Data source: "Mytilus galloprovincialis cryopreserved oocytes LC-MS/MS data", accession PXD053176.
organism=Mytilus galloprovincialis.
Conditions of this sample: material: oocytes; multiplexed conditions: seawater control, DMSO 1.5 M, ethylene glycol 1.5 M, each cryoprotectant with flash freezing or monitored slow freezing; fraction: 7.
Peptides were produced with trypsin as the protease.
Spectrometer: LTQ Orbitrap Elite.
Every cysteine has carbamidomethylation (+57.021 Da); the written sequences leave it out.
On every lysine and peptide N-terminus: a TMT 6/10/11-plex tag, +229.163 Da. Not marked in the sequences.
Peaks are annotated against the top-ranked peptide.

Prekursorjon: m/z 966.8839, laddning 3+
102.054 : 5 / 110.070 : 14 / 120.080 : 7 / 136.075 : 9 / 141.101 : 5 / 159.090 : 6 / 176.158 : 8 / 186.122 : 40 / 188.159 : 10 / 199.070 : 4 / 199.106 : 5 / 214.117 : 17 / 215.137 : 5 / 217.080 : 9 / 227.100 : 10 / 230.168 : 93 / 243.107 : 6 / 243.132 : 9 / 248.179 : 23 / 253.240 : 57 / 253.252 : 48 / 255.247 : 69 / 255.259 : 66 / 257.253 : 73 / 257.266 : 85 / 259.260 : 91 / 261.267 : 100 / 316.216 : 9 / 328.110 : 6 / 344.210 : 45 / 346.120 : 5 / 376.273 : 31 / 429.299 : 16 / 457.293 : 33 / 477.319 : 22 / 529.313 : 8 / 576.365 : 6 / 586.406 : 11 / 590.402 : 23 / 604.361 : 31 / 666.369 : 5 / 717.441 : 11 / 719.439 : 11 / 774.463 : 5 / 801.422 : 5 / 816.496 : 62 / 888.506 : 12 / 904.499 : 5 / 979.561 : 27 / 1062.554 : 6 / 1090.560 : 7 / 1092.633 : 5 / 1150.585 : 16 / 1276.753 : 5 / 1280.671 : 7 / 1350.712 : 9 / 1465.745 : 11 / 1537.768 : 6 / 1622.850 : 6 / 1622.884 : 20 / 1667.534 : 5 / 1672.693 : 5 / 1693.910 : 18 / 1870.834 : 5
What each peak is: y1 +K 376.27, y2 +T 477.32, y3 +L 590.40, y4 +E 719.44, y5 +P 816.50, y6 +Y 979.56, y7 +I 1092.63, y9 +AL 1276.75, b1 +N 344.21, b2 +L 457.29, b3 +F 604.36, b4 +L 717.44, b5 +G 774.46, b6 +N 888.51, b10 1622.88, b11 +A 1693.91, a1 316.22, a2 429.30, a3 576.37, imm(E) 102.05, imm(F) 120.08, imm(Y) 136.08, tag ion 230.17
Ranking:
1. NLFLGNFDKDALIYPELTK (99%)
Chemical formula: C128[13C]12H219N26[15N]3O36 | Monoisotopic mass: 2897.6511 Da | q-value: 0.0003 | Protein: Acyl-CoA dehydrogenase family member 9 (MGAL_10B005387, A0A8B6GUY1) | Measured neutral mass: 2897.630 Da | Residues the ladder does not order: F7-D10